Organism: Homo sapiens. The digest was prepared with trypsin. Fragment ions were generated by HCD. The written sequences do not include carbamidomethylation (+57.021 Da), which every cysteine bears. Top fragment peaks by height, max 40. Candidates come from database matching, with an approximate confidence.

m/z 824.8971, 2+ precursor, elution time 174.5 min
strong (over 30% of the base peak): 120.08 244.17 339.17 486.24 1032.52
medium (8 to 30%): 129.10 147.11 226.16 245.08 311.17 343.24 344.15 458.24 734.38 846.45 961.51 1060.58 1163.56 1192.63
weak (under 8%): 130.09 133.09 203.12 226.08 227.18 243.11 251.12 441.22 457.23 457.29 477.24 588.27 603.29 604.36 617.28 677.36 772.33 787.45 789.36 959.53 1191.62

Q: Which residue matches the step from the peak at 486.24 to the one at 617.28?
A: A gap of 131.04 fits methionine (M), residue mass 131.04.

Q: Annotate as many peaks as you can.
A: y1 +K 147.11, y2 +P 244.17, y3 +V 343.24, y7 846.45, y9 +GE 1032.52, y10 +M 1163.56, b2 +(pyro)-QN 226.08, b3 +L 339.17, b4 +F 486.24, b5 +M 617.28, y1-18 129.10, y1-17 130.09, y2-18 226.16, a3 311.17, a4 458.24, internal NQ 243.11, immonium F 120.08

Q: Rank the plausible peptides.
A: (pyro)-QNLFMGENQFNVPK - 0.99

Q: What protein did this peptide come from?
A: Pantetheinase (VNN1, O95497), residues 179 to 192.

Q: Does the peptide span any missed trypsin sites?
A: Missed sites: 0.

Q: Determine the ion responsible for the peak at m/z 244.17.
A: The annotation at m/z 244.17 is y2, which stands for the last 2 residues (PK), charge 1+.

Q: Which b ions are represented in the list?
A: b2, b3, b4 and b5.